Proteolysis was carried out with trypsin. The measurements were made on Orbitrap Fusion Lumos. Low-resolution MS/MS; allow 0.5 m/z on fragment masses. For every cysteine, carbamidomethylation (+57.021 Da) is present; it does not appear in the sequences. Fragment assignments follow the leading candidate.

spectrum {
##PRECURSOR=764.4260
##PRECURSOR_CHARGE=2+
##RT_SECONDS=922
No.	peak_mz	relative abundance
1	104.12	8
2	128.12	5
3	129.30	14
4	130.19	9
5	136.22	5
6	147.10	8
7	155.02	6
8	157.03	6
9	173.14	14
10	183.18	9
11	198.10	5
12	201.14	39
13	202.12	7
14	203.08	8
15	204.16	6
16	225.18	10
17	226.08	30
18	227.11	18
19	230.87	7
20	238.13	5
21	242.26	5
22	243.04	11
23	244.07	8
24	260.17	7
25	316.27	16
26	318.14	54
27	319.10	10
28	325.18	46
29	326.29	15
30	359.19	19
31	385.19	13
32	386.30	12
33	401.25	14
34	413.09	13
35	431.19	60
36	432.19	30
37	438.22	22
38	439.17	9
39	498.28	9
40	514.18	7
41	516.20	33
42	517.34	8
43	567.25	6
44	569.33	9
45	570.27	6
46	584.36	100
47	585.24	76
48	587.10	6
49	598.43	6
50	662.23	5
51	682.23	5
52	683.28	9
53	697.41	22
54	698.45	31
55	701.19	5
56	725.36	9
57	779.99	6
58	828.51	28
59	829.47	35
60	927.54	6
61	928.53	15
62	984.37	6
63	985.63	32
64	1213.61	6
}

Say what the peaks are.
y1 +K (147.10), y2 +L (260.17), y3 +V (359.19), y5 +PQ (584.36), y6 +L (697.41), y7 +M (828.51), y8 +V (927.54), b2 +LS (201.14), b3 +D (316.27), b4 +D (431.19), y2-H2O (242.26), b2-H2O (183.18), b4-H2O (413.09), b7-H2O (682.23), a2 (173.14), a5 (516.20), imm. M (104.12)

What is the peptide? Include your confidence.
1. LSDDIGVMLPQVLK 0.99

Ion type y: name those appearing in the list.
y1, y2, y3, y5, y6, y7 and y8.